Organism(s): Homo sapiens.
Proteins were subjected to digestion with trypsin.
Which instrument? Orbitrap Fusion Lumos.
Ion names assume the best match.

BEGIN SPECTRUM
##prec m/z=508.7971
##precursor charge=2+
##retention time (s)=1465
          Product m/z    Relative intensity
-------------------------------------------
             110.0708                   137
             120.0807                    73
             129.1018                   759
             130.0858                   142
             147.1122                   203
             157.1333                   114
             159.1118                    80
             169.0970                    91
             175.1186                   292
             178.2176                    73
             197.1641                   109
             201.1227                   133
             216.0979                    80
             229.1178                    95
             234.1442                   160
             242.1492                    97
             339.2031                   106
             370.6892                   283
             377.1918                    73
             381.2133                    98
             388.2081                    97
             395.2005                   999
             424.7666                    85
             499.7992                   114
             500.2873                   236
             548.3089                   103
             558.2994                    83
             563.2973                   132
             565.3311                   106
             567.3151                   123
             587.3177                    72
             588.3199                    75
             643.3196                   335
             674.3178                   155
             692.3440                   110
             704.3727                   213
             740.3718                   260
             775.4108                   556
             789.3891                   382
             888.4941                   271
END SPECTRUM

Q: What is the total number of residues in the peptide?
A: 9 amino acid residues.

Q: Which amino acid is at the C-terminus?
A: Residue: lysine (K).

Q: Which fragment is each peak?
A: 147.1122 [y1 +K], 234.1442 [y2 +S], 381.2133 [y3 +F], 567.3151 [y5 +SV], 704.3727 [y6 +H], 775.4108 [y7 +A], 388.2081 [y7^2], 888.4941 [y8 +I], 129.1018 [y1-H2O], 130.0858 [y1-NH3], 500.2873 [precursor-NH3^2], 395.2005 [internal-AHSV], 110.0708 [imm. H], 120.0807 [imm. F]

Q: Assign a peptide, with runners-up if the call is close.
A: KIAHSVFSK - 99%

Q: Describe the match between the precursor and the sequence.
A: The calculated m/z is 508.7980, so the error is -1.8 ppm.

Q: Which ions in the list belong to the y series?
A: y1, y2, y3, y5, y6, y7 and y8.

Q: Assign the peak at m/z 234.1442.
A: At m/z 234.1442: y2, corresponding to the last 2 residues (SK), charge 1+.

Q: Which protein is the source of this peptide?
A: Long-chain fatty acid transport protein 1 (SLC27A1, Q6PCB7), residues 475 to 483.